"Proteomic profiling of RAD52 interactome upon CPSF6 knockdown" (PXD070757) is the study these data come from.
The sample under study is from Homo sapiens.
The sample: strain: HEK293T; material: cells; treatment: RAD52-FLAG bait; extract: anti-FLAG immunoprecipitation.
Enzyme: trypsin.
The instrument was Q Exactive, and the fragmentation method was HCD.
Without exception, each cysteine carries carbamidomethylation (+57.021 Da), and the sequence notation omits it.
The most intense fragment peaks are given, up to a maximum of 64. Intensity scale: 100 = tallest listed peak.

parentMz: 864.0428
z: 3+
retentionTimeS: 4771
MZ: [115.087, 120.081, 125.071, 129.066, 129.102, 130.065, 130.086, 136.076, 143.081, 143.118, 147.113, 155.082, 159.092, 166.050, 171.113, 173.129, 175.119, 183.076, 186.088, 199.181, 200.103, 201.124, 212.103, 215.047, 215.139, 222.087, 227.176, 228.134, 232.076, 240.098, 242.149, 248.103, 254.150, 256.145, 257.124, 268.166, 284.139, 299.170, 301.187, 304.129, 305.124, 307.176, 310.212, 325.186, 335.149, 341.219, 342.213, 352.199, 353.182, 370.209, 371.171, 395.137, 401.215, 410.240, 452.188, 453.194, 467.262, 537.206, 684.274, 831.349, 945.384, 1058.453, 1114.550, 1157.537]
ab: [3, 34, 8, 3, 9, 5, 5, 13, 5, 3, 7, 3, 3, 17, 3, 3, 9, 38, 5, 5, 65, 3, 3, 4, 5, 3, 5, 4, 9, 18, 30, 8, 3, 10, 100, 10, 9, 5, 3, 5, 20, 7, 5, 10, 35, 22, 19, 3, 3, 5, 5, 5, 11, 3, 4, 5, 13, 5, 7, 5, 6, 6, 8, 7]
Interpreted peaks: no assignments
Candidate: no confident match
Observed mass: 2589.107 Da